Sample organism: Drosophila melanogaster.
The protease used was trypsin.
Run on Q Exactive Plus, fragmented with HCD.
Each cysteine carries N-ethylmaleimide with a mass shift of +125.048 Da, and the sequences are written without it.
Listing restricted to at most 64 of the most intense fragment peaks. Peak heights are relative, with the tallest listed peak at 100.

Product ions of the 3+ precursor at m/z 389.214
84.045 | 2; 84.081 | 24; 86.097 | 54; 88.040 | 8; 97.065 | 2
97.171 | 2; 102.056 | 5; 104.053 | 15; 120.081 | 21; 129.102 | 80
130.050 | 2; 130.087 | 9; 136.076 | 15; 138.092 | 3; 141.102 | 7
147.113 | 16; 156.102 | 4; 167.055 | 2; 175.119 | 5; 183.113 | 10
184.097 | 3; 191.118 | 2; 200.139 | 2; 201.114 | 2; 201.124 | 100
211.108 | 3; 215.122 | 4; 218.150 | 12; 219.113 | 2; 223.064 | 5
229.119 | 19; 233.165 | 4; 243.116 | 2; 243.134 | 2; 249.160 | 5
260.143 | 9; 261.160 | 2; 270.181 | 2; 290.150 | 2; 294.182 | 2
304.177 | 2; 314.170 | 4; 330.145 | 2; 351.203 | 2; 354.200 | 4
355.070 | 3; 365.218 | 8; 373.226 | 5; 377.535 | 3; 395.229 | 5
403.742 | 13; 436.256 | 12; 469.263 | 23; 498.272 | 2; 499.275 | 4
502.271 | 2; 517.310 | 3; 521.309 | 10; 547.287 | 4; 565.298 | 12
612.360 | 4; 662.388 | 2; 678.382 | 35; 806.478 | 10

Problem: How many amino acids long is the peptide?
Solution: A total of 10 residues.

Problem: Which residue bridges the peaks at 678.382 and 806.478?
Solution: A residue mass of 128.095, that of lysine (K), matches the observed gap of 128.096.

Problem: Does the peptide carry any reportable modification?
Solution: No reportable modification.

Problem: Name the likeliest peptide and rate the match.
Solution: DLMKIEAFAK, confident, 99%

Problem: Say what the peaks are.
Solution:
84.05  E-H2O immonium
84.08  K-NH3 immonium
86.10  L/I immonium
88.04  a1
102.06  E immonium
104.05  M immonium
120.08  F immonium
129.10  y1-H2O
130.09  y1-NH3
147.11  y1
183.11  y3(2+)
191.12  int AF-CO
200.14  y2-H2O
201.12  a2
211.11  b2-H2O
218.15  y2
219.11  int AF
229.12  b2
243.13  int IE
260.14  int MK
290.15  int AFA
314.17  int IEA
365.22  y3
373.23  int LMK
395.23  y7-NH3(2+)
403.74  y7(2+)
436.26  y4
469.26  y8(2+)
502.27  int MKIE
547.29  y5-H2O
565.30  y5
678.38  y6
806.48  y7

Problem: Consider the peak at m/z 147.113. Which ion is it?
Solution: At m/z 147.113 the ion is y1, which denotes the last residue (K), charge 1+.

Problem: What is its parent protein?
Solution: Fatty acid synthase (FASN1, B7Z001), residues 649 to 658; it is shared, with other genes numbering 1.